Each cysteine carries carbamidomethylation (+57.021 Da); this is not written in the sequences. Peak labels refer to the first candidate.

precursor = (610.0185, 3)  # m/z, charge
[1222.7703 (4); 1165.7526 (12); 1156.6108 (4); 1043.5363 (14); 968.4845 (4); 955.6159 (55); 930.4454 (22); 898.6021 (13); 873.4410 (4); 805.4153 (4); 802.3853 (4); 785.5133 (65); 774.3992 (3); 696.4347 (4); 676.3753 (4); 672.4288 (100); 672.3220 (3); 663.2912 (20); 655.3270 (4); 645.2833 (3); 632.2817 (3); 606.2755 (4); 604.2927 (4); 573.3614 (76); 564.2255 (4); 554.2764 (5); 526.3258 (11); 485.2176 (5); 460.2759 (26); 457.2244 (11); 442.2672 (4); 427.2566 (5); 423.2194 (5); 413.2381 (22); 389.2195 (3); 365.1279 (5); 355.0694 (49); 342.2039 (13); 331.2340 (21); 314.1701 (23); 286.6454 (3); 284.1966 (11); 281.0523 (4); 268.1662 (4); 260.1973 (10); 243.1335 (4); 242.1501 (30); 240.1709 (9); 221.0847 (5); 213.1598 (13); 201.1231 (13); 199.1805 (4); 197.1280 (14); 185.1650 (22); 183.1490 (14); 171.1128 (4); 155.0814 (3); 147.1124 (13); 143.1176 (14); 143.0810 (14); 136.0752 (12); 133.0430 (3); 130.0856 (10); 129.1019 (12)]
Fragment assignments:
- 147.11: y1 +K
- 260.20: y2 +L
- 331.23: y3 +A
- 460.28: y4 +E
- 573.36: y5 +I
- 672.43: y6 +V
- 785.51: y7 +L
- 898.60: y8 +L
- 955.62: y9 +G
- 1165.75: y11 +PI
- 1222.77: y12 +G
- 143.08: b2 +AA
- 242.15: b3 +V
- 389.22: b4 +F
- 606.28: b6 +GC
- 663.29: b7 +G
- 873.44: b9 +PI
- 930.45: b10 +G
- 1043.54: b11 +L
- 1156.61: b12 +L
- 129.10: y1-H2O
- 130.09: y1-NH3
- 442.27: y4-H2O
- 645.28: b7-H2O
- 143.12: internal AV-CO
- 155.08: internal GP
- 171.11: internal AV
- 185.17: internal LV-CO
- 213.16: internal LV
- 243.13: internal IE
- 268.17: internal GPI
- 284.20: internal IGL
- 314.17: internal IEA
- 342.20: internal VIE
- 365.13: internal FGC
- 413.24: internal VIEA
- 427.26: internal IEAL
- 133.04: Imm-C(cam)
Ranked matches:
- AAVFGCGPIGLLVIEALK, probability 99%
Molecular formula: C85H142N20O22S
Error: +0.5 ppm
Share of listed intensity explained: 77%
Backbone bonds with an ion: 14 of 17
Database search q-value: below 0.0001

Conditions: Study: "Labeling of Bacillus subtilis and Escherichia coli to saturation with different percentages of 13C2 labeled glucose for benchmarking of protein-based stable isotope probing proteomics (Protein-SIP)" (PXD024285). The study's record names Escherichia coli and Bacillus subtilis subsp. subtilis 6051-HGW. The sample: strain: ATCC 6051; material: cells; medium: Bacillus minimal medium with glucose; treatment: glucose-2-13C labeling; dose: 0% 13C2 glucose (natural abundance). Enzyme used for proteolysis: trypsin. Peptides were fragmented with HCD and the spectra were recorded on Q Exactive Plus.